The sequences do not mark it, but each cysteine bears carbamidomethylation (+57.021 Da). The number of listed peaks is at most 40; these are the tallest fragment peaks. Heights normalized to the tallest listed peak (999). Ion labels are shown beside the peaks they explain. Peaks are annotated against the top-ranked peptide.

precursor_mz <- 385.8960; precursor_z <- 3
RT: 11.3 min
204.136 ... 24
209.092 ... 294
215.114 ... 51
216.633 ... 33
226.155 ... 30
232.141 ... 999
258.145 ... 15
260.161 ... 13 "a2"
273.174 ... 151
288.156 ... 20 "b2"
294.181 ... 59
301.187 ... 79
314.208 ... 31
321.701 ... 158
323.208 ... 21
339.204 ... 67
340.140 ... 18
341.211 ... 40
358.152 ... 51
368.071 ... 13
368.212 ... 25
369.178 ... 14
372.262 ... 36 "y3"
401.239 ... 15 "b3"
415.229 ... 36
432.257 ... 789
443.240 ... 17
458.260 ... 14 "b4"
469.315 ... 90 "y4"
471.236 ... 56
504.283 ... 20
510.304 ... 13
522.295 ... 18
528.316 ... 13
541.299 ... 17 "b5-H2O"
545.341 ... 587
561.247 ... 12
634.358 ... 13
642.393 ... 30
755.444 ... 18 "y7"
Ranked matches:
1) K[Lactyl]SLGTQPPKK | possible

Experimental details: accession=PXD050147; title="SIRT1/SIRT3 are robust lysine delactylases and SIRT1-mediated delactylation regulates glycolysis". This one is from Homo sapiens. Sample conditions: strain: HepG2; material: cells; health: hepatoblastoma; genotype: SIRT1 knockout; extract: lysine lactylation peptide enrichment (pan anti-Kla). Digestion enzyme: trypsin. How were the spectra acquired? On Q Exactive HF, using HCD.